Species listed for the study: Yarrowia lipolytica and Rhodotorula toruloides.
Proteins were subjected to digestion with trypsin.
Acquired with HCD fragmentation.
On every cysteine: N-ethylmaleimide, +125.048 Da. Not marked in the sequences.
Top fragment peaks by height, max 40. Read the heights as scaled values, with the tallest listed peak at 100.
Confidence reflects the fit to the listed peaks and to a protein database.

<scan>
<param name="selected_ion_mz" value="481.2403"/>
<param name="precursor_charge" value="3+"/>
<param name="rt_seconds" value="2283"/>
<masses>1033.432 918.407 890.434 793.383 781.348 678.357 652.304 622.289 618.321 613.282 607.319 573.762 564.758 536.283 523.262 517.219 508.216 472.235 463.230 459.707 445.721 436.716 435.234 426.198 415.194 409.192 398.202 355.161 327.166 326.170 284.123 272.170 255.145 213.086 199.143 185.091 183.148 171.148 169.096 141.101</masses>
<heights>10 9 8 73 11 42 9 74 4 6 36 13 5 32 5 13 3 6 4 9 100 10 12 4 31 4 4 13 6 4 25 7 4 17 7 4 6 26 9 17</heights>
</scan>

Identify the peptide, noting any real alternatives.
* VVPLDHEESNFR	confident

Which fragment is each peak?
a2 at 171.15, b2 at 199.14, int PLD at 326.17, y10+++ at 415.19, y7++ at 459.71, int PLDH at 463.23, y8-H2O++ at 508.22, y8++ at 517.22, y4 at 523.26, y9-H2O++ at 564.76, y9++ at 573.76, y10-H2O++ at 613.28, y10++ at 622.29, y5 at 652.30, y6 at 781.35, y7 at 918.41, y8 at 1033.43